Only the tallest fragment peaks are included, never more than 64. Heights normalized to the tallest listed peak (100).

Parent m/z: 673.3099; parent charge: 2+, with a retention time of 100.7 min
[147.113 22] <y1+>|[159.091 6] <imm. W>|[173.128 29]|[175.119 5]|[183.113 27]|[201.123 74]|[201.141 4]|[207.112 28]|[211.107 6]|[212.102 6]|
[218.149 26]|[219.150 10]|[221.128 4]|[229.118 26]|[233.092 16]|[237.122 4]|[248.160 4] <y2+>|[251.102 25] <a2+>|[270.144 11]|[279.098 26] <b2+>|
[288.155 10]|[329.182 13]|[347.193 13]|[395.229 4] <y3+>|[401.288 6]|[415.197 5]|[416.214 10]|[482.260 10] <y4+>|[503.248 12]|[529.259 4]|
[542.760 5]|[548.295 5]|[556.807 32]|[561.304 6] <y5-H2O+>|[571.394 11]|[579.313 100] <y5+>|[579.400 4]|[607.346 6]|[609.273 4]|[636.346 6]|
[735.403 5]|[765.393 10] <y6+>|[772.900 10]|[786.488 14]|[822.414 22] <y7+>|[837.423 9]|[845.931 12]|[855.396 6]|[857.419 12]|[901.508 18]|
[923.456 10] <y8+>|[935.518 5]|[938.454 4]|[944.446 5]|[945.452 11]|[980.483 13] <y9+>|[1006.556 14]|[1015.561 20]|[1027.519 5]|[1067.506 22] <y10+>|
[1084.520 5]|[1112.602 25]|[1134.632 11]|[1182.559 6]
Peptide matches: {"YDSGTGWPSFTK": "99%"}
Chemical formula: C62H84N14O20 | Calculated monoisotopic mass: 1344.5986 Da | Matched intensity: 31% | Bond coverage: 10 of 11 | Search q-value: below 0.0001 | Precursor neutral mass: 1344.605 Da
Likely also present: EVVFTGNHQASIQFLEAK, charge 3, m/z 673.35; its peaks: 218.149 = y2+ | 229.118 = b2+ | 347.193 = y3+ | 607.346 = y5+ | 735.403 = y6+ | 935.518 = y8+ | 1006.556 = y9+

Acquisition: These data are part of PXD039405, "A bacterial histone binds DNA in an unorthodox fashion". The sample: organism: Bdellovibrio bacteriovorus; material: cells; extract: whole cell extract; method: Q Exactive, HCD, 120 min gradient. Digested with trypsin. Fragmentation technique: HCD.